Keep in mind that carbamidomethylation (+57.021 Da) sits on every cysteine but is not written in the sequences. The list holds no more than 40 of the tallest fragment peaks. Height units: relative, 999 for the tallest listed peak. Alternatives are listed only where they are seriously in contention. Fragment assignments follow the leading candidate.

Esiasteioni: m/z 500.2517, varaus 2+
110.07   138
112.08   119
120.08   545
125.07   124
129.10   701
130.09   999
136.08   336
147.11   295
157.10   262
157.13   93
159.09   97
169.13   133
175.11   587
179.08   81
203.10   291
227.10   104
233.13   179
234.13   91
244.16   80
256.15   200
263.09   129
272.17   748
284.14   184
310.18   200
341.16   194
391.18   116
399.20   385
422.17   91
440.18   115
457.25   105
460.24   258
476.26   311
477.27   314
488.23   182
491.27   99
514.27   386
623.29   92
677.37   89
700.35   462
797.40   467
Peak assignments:
ion	m/z
y1 +K	147.11
y2 +Y	310.18
y3 +F	457.25
y4 +G	514.27
y5 +W	700.35
y6 +P	797.40
y6++	399.20
b2 +TT	203.10
y1-H2O	129.10
y1-NH3	130.09
a2	175.11
internal PW-CO	256.15
internal PW	284.14
internal PWG	341.16
internal WGF	391.18
internal PWGF	488.23
F immonium	120.08
Y immonium	136.08
W immonium	159.09
What it could be:
  TTPWGFYK (0.99)
Mods: none
Chemical formula: C50H66N10O12
Precursor mass error: +2.7 ppm
Protein's organism: Bombyx mori
Measured neutral mass: 998.489 Da
Order not shown by the fragments: none

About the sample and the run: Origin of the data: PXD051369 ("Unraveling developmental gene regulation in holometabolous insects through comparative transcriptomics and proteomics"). The biological source of the sample is Bombyx mori. Conditions of this sample: material: whole animal; time: pupa, day 3 post-pupation; stage: pupa. Proteolysis: trypsin. Peptides were fragmented with HCD and the spectra were recorded on Orbitrap Exploris 480.